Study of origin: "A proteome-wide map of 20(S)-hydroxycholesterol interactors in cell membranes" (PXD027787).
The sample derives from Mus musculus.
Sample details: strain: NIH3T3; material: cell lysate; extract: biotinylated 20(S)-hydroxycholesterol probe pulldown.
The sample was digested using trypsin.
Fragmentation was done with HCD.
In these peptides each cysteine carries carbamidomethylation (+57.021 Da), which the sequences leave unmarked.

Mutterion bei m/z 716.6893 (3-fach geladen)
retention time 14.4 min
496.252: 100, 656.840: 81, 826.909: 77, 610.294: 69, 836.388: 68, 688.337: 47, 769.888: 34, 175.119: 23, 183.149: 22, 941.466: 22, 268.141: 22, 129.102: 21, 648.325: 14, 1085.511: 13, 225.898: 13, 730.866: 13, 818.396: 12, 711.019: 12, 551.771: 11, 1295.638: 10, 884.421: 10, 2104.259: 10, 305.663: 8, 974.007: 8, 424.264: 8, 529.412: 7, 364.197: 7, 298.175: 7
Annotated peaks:
175.119  y1
268.141  b2
298.175  internal-PIS
364.197  b3-NH3
496.252  b4
551.771  y10++
610.294  b5
648.325  y12-NH3++
656.840  y12++
688.337  y6
711.019  prec-NH3+++
730.866  b13++
769.888  y14++
818.396  y15-NH3++
826.909  y15++
836.388  b7
884.421  y16++
1085.511  y10-NH3
1295.638  y12-NH3
Top hit: [Gln->pyro-Glu]-QRLDNPEPISNGRPQSNSR (high)
Formula: C87H142N32O32 | Precursor mass error: -0.3 ppm | Intensity explained: 84% | Cleavages seen: 8 of 18 | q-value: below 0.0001 | Protein: Presenilin-1 (Psen1, P49769) | Taxon: Mus musculus | Order not fixed by the main ion series: Q1-R2, P6-E7, P8-I9, S10-R13, P14-S18